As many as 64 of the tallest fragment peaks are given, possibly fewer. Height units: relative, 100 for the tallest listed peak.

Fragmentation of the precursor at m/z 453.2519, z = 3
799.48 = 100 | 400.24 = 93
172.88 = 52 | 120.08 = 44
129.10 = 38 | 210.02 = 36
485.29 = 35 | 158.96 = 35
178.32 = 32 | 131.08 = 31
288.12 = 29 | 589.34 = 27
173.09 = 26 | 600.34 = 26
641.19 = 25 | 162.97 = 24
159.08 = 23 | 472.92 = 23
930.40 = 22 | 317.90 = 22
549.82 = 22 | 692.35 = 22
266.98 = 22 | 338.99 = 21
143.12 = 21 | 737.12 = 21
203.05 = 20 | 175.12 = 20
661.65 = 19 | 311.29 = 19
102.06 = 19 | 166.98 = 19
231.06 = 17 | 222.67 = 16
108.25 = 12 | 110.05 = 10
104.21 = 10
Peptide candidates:
1) ASTEGIPIKGTQR 0.99
PTMs: none
Elemental formula: C57H100N18O20
Monoisotopic mass: 1356.7361 Da
Precursor mass error: -1.7 ppm
Backbone bonds with an ion: 6 of 12
What each peak is: 102.06 imm E, 131.08 a2, 159.08 b2, 175.12 y1, 288.12 internal TEG, 400.24 y7^2, 485.29 y9^2, 549.82 y10^2, 589.34 y5, 600.34 y11^2, 799.48 y7

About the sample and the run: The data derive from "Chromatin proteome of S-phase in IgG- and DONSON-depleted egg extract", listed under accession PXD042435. Origin (species): Xenopus laevis. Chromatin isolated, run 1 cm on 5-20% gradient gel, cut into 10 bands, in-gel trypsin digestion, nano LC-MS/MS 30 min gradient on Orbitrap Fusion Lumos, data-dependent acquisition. Recorded for this sample: material: egg extract replicating chromatin; fraction: band 03. Digestion of the proteins employed trypsin. Mass spectrometer used: Orbitrap Fusion Lumos.